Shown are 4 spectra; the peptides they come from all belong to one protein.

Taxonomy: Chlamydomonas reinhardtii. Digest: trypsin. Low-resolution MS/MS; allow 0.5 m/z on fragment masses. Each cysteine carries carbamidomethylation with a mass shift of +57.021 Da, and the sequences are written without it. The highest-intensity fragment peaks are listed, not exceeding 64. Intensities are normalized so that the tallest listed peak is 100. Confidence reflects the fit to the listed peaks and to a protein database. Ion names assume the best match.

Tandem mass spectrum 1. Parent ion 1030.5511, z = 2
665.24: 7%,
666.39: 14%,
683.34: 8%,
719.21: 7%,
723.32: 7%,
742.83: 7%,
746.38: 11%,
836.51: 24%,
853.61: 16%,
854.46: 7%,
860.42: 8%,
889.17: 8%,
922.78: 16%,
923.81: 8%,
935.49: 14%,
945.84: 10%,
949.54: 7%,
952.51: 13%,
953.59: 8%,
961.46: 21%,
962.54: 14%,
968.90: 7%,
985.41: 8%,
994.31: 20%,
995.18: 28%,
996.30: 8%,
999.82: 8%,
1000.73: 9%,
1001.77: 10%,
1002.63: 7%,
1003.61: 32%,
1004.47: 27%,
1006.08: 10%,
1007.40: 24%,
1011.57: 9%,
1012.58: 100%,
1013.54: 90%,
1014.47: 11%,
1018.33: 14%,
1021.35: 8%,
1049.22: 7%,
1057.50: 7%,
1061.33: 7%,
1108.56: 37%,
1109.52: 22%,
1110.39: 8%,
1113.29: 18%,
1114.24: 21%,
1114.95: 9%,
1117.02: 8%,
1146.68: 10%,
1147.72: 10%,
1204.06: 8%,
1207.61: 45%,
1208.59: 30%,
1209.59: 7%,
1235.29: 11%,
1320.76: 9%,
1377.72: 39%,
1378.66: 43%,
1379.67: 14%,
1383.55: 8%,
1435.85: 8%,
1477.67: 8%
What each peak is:
746.38: y7
860.42: y8 +N
961.46: y9 +T
1108.56: y10 +F
1207.61: y11 +V
1320.76: y12 +I
1377.72: y13 +G
889.17: y17++
683.34: b7
952.51: b10 +GIV
665.24: b7-H2O
666.39: b7-NH3
723.32: b8-NH3
836.51: b9-NH3
935.49: b10-NH3
953.59: b10 isotope
962.54: y9 isotope
1109.52: y10 isotope
1208.59: y11 isotope
Match: GLLEGNVGIVFTNGDLSQVK
Estimated confidence: 99%
Other contenders: none found

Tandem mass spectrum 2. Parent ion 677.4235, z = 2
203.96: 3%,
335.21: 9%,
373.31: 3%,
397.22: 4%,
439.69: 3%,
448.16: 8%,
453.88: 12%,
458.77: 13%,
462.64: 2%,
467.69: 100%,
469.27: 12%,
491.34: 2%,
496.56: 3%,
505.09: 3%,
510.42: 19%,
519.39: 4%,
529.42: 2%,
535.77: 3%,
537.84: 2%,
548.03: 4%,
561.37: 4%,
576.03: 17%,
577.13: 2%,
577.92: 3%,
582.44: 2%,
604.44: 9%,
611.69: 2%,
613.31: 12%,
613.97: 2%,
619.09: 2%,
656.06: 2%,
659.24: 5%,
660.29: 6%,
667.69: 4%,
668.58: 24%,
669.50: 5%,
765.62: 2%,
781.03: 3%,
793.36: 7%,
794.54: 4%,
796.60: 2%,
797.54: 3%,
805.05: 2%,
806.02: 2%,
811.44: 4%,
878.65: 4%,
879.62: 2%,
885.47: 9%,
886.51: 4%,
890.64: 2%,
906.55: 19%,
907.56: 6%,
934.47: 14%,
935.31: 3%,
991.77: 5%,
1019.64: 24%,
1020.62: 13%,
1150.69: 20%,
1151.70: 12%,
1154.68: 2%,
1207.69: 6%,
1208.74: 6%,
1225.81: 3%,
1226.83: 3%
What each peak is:
203.96: y2 +GK
335.21: y3 +M
448.16: y4 +L
561.37: y5 +I
660.29: y6 +V
885.47: y9 +PGA
1154.68: y11 +LR
577.92: y11++
1225.81: y12 +A
613.31: y12++
469.27: b4
793.36: b8
906.55: b9 +I
453.88: b9++
1019.64: b10 +L
510.42: b10++
1150.69: b11 +M
576.03: b11++
1207.69: b12 +G
604.44: b12++
668.58: p-H2O++
794.54: b8 isotope
886.51: y9 isotope
907.56: b9 isotope
1020.62: b10 isotope
1151.70: b11 isotope
Match: KALRPGAVILMGK
Estimated confidence: 99%
Other contenders: none found

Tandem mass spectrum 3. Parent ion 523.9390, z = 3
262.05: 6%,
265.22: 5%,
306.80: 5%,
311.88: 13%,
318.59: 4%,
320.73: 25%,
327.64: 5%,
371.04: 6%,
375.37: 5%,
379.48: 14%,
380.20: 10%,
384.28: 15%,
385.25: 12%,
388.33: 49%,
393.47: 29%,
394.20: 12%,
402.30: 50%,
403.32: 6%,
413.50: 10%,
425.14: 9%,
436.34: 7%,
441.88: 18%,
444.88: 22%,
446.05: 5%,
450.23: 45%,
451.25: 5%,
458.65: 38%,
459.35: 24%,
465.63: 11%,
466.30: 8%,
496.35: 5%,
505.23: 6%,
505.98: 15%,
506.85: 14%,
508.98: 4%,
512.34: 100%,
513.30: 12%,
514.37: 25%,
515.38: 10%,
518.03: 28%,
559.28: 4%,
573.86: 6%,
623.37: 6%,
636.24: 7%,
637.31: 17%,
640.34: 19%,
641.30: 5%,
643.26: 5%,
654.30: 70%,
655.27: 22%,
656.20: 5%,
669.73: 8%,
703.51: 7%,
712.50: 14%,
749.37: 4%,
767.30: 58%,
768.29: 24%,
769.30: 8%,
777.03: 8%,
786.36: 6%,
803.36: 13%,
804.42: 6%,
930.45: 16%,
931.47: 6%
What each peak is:
262.05: y2 +DK
425.14: y3 +Y
654.30: y5 +QT
327.64: y5++
767.30: y6 +L
384.28: y6++
930.45: y7 +Y
465.63: y7++
643.26: y10++ +LNQ
512.34: b4
640.34: b5 +Q
320.73: b5++
803.36: b6 +Y
402.30: b6++
458.65: b7++ +L
637.31: y5-NH3
749.37: y6-H2O
380.20: b3-H2O
623.37: b5-NH3
786.36: b6-NH3
450.23: b7-H2O++ or b7-NH3++
712.50: b11++ or y11-H2O++
518.03: p-H2O+++
513.30: b4 isotope
641.30: b5 isotope
655.27: y5 isotope
768.29: y6 isotope
804.42: b6 isotope
931.47: y7 isotope
Match: QRLNQYLQTYDK
Estimated confidence: 99%
Other contenders: none found

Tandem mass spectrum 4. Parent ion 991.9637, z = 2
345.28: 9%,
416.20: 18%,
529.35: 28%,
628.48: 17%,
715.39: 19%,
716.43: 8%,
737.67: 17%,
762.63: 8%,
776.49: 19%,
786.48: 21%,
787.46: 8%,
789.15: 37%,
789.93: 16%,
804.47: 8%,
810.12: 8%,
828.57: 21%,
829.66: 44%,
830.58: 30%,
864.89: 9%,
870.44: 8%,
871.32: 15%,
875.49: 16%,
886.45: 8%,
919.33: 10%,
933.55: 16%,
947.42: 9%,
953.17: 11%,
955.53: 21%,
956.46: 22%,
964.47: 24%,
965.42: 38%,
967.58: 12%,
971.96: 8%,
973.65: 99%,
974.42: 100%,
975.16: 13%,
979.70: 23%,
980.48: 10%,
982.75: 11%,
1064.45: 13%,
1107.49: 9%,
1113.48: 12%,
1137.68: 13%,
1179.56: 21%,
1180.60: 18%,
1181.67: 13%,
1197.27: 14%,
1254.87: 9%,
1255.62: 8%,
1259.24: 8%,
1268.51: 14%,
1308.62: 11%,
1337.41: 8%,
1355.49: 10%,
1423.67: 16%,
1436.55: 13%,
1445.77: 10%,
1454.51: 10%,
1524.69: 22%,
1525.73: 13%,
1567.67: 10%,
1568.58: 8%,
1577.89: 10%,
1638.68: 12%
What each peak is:
345.28: y3 +GIR
416.20: y4 +A
529.35: y5 +I
628.48: y6 +V
715.39: y7 +S
786.48: y8 +A
933.55: y9 +M(ox)
1064.45: y10 +M
1179.56: y11 +D
1308.62: y12 +E
1423.67: y13 +D
1524.69: y14 +T
762.63: y14++
804.47: b7
919.33: b8 +D
1268.51: b11 +MM(ox)A
1355.49: b12 +S
1454.51: b13 +V
1567.67: b14 +I
1638.68: b15 +A
1337.41: b12-H2O
1436.55: b13-H2O
716.43: y7 isotope
787.46: y8 isotope
1180.60: y11 isotope
1525.73: y14 isotope
1568.58: b14 isotope
Match: VMDITDEDMM(ox)ASVIAGIR
Estimated confidence: 95%
Other contenders: VMDITDEDM(ox)MASVIAGIR, probability 5%

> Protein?
60S acidic ribosomal protein P0 (CHLRE_12g520500v5, A8J5Z0).

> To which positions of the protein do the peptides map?
QRLNQYLQTYDK (16-27), KALRPGAVILMGK (46-58), GLLEGNVGIVFTNGDLSQVK (88-107), VMDITDEDMMASVIAGIR (211-228).

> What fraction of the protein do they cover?
20% coverage, from 63 of 320 residues.